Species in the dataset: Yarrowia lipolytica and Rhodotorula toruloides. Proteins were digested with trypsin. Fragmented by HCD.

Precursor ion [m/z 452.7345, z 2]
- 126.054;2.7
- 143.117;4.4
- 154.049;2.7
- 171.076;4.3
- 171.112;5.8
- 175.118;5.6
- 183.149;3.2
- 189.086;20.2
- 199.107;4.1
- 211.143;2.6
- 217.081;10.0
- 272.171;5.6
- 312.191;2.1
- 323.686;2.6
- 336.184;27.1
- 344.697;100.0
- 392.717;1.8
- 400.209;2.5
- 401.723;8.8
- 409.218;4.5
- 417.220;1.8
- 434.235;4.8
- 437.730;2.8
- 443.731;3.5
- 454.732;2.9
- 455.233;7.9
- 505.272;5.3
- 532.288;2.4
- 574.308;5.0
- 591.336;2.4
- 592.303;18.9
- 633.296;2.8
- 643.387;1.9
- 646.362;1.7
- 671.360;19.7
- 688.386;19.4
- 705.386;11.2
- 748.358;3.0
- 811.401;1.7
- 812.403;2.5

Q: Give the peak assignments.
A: y1 +R (175.12), y2 +P (272.17), y4 +YR (591.34), y5 +P (688.39), y5++ (344.70), y6++ +E (409.22), b2 +SE (217.08), b5 +PYR (633.30), y4-NH3 (574.31), y5-NH3 (671.36), y5-NH3++ (336.18), y6-H2O++ (400.21), a2 (189.09), precursor-H2O++ (443.73), internal PYR (417.22)

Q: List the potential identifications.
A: SEPYRPR (98%)

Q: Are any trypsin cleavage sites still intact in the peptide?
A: There are none.

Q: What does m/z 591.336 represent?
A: m/z 591.336 is labelled y4, which refers to the last 4 residues (YRPR), charge 1+.

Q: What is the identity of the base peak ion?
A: m/z 344.697: y5++, the last 5 residues (PYRPR), charge 2+.

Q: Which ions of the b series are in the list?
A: b2 and b5.